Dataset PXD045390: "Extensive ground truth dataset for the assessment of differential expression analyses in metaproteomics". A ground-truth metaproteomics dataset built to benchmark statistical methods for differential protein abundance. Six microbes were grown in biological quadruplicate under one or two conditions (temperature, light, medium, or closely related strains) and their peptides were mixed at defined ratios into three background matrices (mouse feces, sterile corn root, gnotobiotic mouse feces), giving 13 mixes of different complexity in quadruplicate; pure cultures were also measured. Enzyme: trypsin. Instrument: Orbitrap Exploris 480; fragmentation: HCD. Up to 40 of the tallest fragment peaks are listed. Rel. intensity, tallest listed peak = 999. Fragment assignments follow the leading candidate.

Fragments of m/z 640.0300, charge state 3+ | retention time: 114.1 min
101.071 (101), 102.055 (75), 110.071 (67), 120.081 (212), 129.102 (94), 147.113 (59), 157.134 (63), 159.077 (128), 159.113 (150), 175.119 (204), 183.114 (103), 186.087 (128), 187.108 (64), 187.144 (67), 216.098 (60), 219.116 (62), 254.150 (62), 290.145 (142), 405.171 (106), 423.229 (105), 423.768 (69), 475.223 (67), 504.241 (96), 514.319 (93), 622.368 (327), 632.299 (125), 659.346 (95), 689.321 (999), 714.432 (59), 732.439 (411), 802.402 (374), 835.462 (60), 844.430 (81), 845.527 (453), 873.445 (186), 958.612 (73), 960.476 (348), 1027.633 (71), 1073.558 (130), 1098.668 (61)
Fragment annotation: 101.071 -> imm Q | 110.071 -> imm H | 157.134 -> a2 | 159.077 -> int SA | 175.119 -> y1 | 186.087 -> int GQ | 290.145 -> y2 | 405.171 -> y3 | 423.229 -> b4 | 504.241 -> y4 | 514.319 -> b10-H2O++ | 632.299 -> y5 | 689.321 -> y6 | 714.432 -> b7-H2O | 732.439 -> b7 | 802.402 -> y7 | 845.527 -> b8 | 873.445 -> y8 | 958.612 -> b9 | 960.476 -> y9 | 1027.633 -> b10-H2O | 1073.558 -> y10 | 1098.668 -> b11-H2O
Possible peptides:
* AIHTPVLILSALGQVDDR: almost certain, 99%
Elemental formula: C85H144N24O26; Error: -0.1 ppm; Explained intensity: 73%